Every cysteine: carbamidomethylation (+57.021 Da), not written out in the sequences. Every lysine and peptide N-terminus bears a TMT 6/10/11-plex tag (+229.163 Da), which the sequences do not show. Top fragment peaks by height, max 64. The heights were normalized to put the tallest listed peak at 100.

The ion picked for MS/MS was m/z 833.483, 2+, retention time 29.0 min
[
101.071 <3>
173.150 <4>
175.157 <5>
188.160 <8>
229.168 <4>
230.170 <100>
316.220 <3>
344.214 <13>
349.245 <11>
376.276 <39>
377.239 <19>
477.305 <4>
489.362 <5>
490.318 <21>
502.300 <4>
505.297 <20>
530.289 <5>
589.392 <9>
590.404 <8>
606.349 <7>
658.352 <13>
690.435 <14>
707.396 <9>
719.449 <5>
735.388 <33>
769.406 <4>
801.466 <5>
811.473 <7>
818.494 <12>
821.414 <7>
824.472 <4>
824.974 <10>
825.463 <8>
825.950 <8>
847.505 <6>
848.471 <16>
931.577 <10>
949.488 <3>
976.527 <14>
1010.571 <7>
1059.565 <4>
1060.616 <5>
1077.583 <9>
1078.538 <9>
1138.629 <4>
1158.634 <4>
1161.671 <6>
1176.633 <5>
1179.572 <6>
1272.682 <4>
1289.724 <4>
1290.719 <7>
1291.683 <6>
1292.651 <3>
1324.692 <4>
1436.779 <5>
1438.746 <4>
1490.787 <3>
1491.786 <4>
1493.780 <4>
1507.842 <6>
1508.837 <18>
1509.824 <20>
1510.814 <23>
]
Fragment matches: 230.17 intact tag; 376.28 y1; 735.39 b4; 490.32 y2; 505.30 b2; 377.24 b1; 848.47 b5; 976.53 b6; 690.44 y4; 818.49 y5; 349.25 a1; 824.97 prec-NH3(2+); 931.58 y6; 589.39 y3; 1077.58 b7; 707.40 a4; 606.35 b3; 1161.67 y8; 1060.62 y7; 801.47 y5-NH3; 1289.72 y9; 1059.57 b7-H2O; 477.31 a2; 824.47 prec-H2O(2+); 1272.68 b9-H2O; 1158.63 b8-H2O; 101.07 imm. Q
Top hit: FQTEIQTVNK
Confidence: confident, 99%
Could also be: none
Formula: C69[13C]8H126N16[15N]2O22
Intensity explained: 60%
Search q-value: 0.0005
Order not fixed by the main ion series: none
Apparently also in the isolation window: NWQYQETIK [z=2] - 489.36 y2; 530.29 b2; 590.40 y3; 658.35 b3; 719.45 y4; 821.41 b4; 847.51 y5; 1010.57 y6; 1138.63 y7; 1179.57 b7; 1292.65 b8

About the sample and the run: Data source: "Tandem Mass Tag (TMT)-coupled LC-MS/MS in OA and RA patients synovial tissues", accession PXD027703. Taxonomy: Homo sapiens. Proteolysis was carried out with trypsin. Data were collected with HCD fragmentation on Q Exactive.